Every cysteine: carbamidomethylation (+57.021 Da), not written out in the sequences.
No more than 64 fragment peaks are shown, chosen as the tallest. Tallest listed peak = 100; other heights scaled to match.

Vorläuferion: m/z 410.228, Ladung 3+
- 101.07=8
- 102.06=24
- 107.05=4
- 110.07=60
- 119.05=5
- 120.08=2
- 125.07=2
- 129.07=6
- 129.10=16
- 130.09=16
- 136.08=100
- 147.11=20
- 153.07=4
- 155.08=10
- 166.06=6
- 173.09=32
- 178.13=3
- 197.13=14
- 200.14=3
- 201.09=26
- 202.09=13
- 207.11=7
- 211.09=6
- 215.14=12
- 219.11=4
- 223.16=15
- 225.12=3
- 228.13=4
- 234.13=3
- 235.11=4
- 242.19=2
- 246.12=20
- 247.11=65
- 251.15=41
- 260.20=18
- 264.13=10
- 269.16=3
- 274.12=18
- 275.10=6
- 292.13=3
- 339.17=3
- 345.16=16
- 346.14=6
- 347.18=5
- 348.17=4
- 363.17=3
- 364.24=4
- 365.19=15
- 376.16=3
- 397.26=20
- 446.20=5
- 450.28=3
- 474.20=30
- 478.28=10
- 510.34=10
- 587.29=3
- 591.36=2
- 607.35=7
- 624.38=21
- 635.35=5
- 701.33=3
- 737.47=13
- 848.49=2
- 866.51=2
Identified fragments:
a1	101.07
Imm-E	102.06
Imm-H	110.07
y1-H2O	129.10
y1-NH3	130.09
Imm-Y	136.08
y1	147.11
int AE-CO	173.09
int IN-CO	200.14
int AE	201.09
int YA-CO	207.11
int LH-CO	223.16
int IN	228.13
int YA	235.11
y2-H2O	242.19
int LH	251.15
y2	260.20
a2	264.13
b2-H2O	274.12
b2-NH3	275.10
b2	292.13
b3-H2O	345.16
b3-NH3	346.14
b3	363.17
int LHL	364.24
int NLH	365.19
y3	397.26
b4-H2O	474.20
int INLH	478.28
y4	510.34
b5-H2O	587.29
y5-NH3	607.35
y5	624.38
b6-H2O	701.33
y6	737.47
y7-H2O	848.49
y7	866.51
Candidate peptides: {"QYAEINLHLK": "very strong"}
Mods: none; Monoisotopic mass: 1227.6612 Da; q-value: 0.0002; Protein: Ribosome hibernation promoting factor (hpf, P28613); Residues: 53-62; Taxon: Cupriavidus necator; Measured neutral mass: 1227.662 Da; Residues whose order the peaks leave open: Q1-Y2

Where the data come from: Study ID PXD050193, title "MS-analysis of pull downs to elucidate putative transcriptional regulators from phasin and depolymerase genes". Species: Cupriavidus necator H16. Sample details: strain: Re2058/pCB113 (derived from H16); material: promoter pull-down eluate from crude protein extract; medium: mineral salts medium with canola oil and urea; treatment: promoter DNA pull-down. Proteolysis: trypsin. Spectra were acquired on Q Exactive HF. Peaks come from MaxQuant's processed lists, in which most multiply charged fragments are given as 1+.